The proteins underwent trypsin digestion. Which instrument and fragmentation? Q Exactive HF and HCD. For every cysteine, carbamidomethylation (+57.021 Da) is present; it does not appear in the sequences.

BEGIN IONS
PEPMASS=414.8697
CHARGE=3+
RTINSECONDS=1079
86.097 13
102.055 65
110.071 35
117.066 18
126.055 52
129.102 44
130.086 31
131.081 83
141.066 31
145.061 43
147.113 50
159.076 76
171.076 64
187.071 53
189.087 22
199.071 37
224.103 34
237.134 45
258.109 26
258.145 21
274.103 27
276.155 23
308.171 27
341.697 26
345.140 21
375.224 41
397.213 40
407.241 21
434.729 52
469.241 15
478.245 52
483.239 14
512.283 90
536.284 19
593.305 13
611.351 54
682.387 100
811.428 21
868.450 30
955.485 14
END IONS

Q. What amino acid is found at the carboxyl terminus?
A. Lysine, i.e. K.

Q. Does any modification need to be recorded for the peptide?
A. None to report.

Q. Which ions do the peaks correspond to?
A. 147.113 [y1] | 276.155 [y2] | 375.224 [y3] | 512.283 [y4] | 611.351 [y5] | 682.387 [y6] | 341.697 [y6²⁺] | 811.428 [y7] | 868.450 [y8] | 434.729 [y8²⁺] | 955.485 [y9] | 478.245 [y9²⁺] | 129.102 [y1-H2O] | 130.086 [y1-NH3] | 258.145 [y2-H2O] | 397.213 [y7-H2O²⁺] | 469.241 [y9-H2O²⁺] | 199.071 [b2-H2O] | 102.055 [a1] | 189.087 [a2] | 117.066 [int. SG-CO] | 131.081 [int. SA-CO] | 141.066 [int. SA-H2O] | 145.061 [int. SG] | 159.076 [int. SA] | 187.071 [int. GE] | 237.134 [int. VH] | 258.109 [int. GEA] | 274.103 [int. SGE] | 308.171 [int. AVH] | 345.140 [int. ASGE] | 407.241 [int. AVHV] | 110.071 [imm(H)]

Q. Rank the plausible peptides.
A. ESASGEAVHVEK
Reliability: 99%

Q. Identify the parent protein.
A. Alpha-2-HS-glycoprotein (AHSG, A0A452RLE3, Ursus americanus), residues 251 to 262 (other genes whose proteins hold it: 1).

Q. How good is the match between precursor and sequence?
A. Expected m/z 414.8702; deviation -1.2 ppm.